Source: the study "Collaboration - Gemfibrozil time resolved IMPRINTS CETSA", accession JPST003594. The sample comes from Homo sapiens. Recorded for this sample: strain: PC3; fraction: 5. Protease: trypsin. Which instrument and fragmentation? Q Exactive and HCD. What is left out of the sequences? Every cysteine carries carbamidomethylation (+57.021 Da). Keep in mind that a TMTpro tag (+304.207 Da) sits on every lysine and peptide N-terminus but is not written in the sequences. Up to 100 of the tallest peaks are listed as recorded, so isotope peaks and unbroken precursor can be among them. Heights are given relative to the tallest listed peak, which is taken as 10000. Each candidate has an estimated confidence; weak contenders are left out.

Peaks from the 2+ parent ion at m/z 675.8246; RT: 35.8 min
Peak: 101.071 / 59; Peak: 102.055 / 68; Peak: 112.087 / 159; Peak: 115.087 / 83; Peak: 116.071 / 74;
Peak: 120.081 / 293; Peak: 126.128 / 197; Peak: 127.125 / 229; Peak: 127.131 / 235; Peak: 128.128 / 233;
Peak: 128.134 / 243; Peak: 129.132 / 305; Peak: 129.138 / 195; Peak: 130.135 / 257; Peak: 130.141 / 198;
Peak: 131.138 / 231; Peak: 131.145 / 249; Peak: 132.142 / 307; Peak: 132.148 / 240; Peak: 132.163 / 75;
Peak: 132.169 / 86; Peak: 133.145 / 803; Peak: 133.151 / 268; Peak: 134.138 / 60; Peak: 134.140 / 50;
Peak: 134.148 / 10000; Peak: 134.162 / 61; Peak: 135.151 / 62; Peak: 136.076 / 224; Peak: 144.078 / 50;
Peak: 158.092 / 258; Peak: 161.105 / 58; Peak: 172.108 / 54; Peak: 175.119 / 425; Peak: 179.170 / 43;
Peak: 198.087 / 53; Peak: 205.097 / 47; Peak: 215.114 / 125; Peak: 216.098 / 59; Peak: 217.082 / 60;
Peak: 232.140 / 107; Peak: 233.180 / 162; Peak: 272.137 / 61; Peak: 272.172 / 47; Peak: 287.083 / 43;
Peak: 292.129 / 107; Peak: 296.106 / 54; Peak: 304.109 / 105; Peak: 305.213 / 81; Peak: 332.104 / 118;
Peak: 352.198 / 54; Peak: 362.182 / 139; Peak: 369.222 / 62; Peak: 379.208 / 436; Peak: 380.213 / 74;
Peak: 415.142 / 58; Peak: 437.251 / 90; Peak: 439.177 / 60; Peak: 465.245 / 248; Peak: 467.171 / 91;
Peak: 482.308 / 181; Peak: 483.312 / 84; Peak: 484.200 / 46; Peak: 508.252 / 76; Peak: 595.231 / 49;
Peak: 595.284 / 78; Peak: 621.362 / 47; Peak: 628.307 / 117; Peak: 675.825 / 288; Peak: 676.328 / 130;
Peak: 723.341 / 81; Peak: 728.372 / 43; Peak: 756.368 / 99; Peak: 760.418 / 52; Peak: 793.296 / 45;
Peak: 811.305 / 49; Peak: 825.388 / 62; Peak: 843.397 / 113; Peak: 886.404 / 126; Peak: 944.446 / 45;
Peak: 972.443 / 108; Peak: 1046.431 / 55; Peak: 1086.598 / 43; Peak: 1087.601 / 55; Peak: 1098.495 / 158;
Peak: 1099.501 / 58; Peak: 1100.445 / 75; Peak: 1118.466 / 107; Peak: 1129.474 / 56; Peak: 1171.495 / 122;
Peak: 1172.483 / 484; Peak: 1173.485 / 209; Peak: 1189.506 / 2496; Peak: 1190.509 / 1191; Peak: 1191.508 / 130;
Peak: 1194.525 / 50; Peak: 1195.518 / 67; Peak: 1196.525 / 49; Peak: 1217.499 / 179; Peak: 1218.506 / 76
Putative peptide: CYQSEFGR [99%]
Chemical formula: C52[13C]7H88N14[15N]2O18S; Theoretical neutral mass: 1349.6359 Da; Mass error: -0.9 ppm; Intensity explained: 69%; From protein: Annexin A7 (ANXA7, P20073); Organism: Homo sapiens; Neutral mass: 1349.635 Da; Order not fixed by the main ion series: none
Peak assignments:
101.071	imm(Q)
102.055	imm(E)
112.087	imm(R-NH3)
120.081	imm(F)
126.128	reporter
127.125	reporter
127.131	reporter
128.128	reporter
128.134	reporter
129.132	reporter
129.138	reporter
130.135	reporter
130.141	reporter
131.138	reporter
131.145	reporter
132.142	reporter
132.148	reporter
133.145	reporter
133.151	reporter
134.140	reporter
134.148	reporter
135.151	reporter
136.076	imm(Y)
158.092	y1-NH3+
175.119	y1+
215.114	y2-NH3+
232.140	y2+
305.213	cleaved tag
362.182	y3-NH3+
379.208	y3+
380.213	y3+ 13C
437.251	a1+
465.245	b1+
508.252	y4+
595.284	y5+
628.307	b2+
675.825	prec++
676.328	prec++ 13C
723.341	y6+
728.372	a3+
756.368	b3+
825.388	b4-H2O+
843.397	b4+
886.404	y7+
944.446	a5+
972.443	b5+